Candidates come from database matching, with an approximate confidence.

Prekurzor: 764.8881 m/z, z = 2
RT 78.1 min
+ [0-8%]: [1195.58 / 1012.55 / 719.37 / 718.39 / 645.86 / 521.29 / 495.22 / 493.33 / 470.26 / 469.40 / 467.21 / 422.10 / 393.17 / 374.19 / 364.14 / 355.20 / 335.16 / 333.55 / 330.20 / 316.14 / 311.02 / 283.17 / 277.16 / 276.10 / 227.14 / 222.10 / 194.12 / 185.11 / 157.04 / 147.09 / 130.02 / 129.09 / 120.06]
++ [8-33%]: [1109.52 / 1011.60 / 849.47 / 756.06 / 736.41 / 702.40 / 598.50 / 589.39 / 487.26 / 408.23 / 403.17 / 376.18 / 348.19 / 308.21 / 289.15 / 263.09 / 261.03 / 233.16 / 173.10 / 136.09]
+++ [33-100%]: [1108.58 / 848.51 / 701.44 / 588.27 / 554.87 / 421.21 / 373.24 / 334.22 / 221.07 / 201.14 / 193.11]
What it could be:
#1 GYLSPYFITNPEK, almost certain
Formula: C73H105N15O21 | Monoisotopic mass: 1527.7609 Da | Intensity explained: 76% | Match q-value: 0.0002 | Residues the ladder does not order: none
Fragment matches: 147.09 (y1) | 276.10 (y2) | 373.24 (y3) | 487.26 (y4) | 588.27 (y5) | 701.44 (y6) | 848.51 (y7) | 1011.60 (y8) | 1108.58 (y9) | 554.87 (y9++) | 1195.58 (y10) | 598.50 (y10++) | 736.41 (y12++) | 221.07 (b2) | 334.22 (b3) | 421.21 (b4) | 129.09 (y1-H2O) | 355.20 (y3-H2O) | 470.26 (y4-NH3) | 645.86 (y11-H2O++) | 316.14 (b3-H2O) | 403.17 (b4-H2O) | 193.11 (a2) | 393.17 (a4) | 756.06 (precursor-H2O++) | 120.06 (F immonium) | 136.09 (Y immonium) | 374.19 (y3 isotope) | 422.10 (b4 isotope) | 589.39 (y5 isotope) | 702.40 (y6 isotope) | 849.47 (y7 isotope) | 1012.55 (y8 isotope) | 1109.52 (y9 isotope)

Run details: Species listed for the study: Rhizobium sp. Leaf68 and Sphingomonas sp. Leaf257. Proteolysis was carried out with trypsin. Instrument: Orbitrap Fusion (fragmentation by HCD). Low-resolution MS/MS; allow 0.5 m/z on fragment masses.